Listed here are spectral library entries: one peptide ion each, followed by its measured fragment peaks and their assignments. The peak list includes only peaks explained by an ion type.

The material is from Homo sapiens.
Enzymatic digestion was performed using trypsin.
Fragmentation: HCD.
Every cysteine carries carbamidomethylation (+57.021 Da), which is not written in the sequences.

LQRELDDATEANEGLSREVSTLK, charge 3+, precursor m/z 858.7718
(102.055,184) "immonium E"
(129.102,708) "y1-H2O"
(130.086,673) "y1-NH3"
(147.113,1000) "y1"
(213.087,126) "internal TE-H2O"
(231.097,245) "internal TE"
(242.149,124) "b2"
(260.197,523) "y2"
(361.243,187) "y3"
(448.277,265) "y4"
(512.758,137) "b9-H2O++"
(545.316,275) "y10++"
(545.820,283) "y10++ M+1"
(547.340,123) "y5"
(577.278,140) "b10-H2O++"
(586.281,120) "b10++"
(702.379,195) "y13++"
(743.346,123) "b13++"
(755.405,569) "b6"
(852.939,197) "y16++"
(853.096,908) "precursor-NH3+++"
(870.428,470) "b7"
(910.455,304) "y17++"
(910.955,389) "y17++ M+1"
(941.471,249) "b8"
(1014.483,189) "b18++"
(1042.517,160) "b9"
(1064.018,220) "b19++"
(1064.519,354) "b19++ M+1"
(1089.636,212) "y10"
(1099.028,161) "b20-NH3++"
(1107.537,141) "b20++"
(1108.044,234) "b20++ M+1"
(1149.050,330) "b21-H2O++"
(1158.057,382) "b21++"
(1171.571,270) "b10"
(1214.611,410) "b22++"
(1242.595,123) "b11"
(1332.712,124) "y12"
P(correct): 99%

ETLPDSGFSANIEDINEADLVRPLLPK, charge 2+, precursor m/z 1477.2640
(213.087,369) "b2-H2O"
(231.098,57) "b2"
(244.165,455) "y2"
(300.119,285) "internal PDS"
(326.172,176) "b3-H2O"
(357.141,122) "internal PDSG"
(357.250,72) "y3"
(504.210,160) "internal PDSGF"
(567.385,397) "y5"
(591.243,125) "internal PDSGFS"
(723.487,537) "y6"
(822.549,138) "y7"
(829.371,116) "b8-H2O"
(847.378,124) "b8"
(916.403,60) "b9-H2O"
(935.641,616) "y8"
(987.441,129) "b10-H2O"
(1050.657,135) "y9"
(1054.071,114) "y19++"
(1119.488,60) "b11"
(1121.707,367) "y10"
(1199.642,472) "y22++"
(1214.559,141) "b12-H2O"
(1250.733,131) "y11"
(1305.683,1000) "y24++"
(1355.678,61) "b25++"
(1362.199,199) "y25++"
(1364.794,448) "y12"
(1468.239,883) "precursor-H2O++"
(1592.876,302) "y14"
(1721.938,316) "y15"
(1835.000,65) "y16"
(1949.047,195) "y17"
P(correct): 98%

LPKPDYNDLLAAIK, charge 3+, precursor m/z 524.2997
(129.102,1000) "y1-H2O"
(130.086,179) "y1-NH3"
(136.076,373) "immonium Y"
(147.113,339) "y1"
(183.149,101) "a2"
(211.144,84) "b2"
(256.165,239) "internal LAA"
(260.197,222) "y2"
(331.238,145) "y3"
(369.250,85) "internal LLAA"
(402.271,383) "y4"
(463.718,72) "b8-NH3++"
(472.230,116) "b8++"
(515.355,518) "y5"
(605.220,143) "internal PDYND"
(616.831,140) "y11++"
(628.439,199) "y6"
(680.877,71) "y12++"
(714.378,65) "b6"
(743.466,171) "y7"
(926.423,84) "b8-NH3"
(943.453,201) "b8"
(1020.568,73) "y9"
(1056.538,59) "b9"
(1135.592,57) "y10"
(1215.636,72) "y11-NH3"
(1232.652,327) "y11"
P(correct): 99%

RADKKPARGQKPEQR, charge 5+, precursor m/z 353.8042
(101.107,22) "immonium K"
(112.087,52) "immonium R-NH3"
(141.102,31) "internal PA-CO"
(157.108,37) "y1-H2O"
(169.097,21) "internal PA"
(175.119,55) "y1"
(200.150,27) "a2"
(211.118,33) "b2-NH3"
(227.131,33) "b4-H2O++"
(228.145,69) "b2"
(256.134,22) "y4-H2O++"
(265.139,267) "y4++"
(286.150,25) "y2-NH3"
(291.179,51) "b5-H2O++"
(300.184,112) "b5++"
(303.177,174) "y2"
(326.145,78) "b3-NH3"
(343.172,881) "b3"
(350.202,26) "precursor-H2O^5"
(350.401,28) "precursor-NH3^5"
(389.550,1000) "y10+++"
(414.208,32) "y3-H2O"
(432.219,95) "y3"
(432.249,129) "y11+++"
(453.255,33) "b4-H2O"
(454.239,45) "b4-NH3"
(471.266,135) "b4"
(482.281,26) "b9-NH3++"
(510.277,70) "internal PARGQ"
(526.782,26) "y9-NH3++"
(529.271,323) "y4"
(535.295,71) "y9++"
(575.308,25) "y10-NH3++"
(583.822,230) "y10++"
(638.371,136) "internal PARGQK"
P(correct): 99%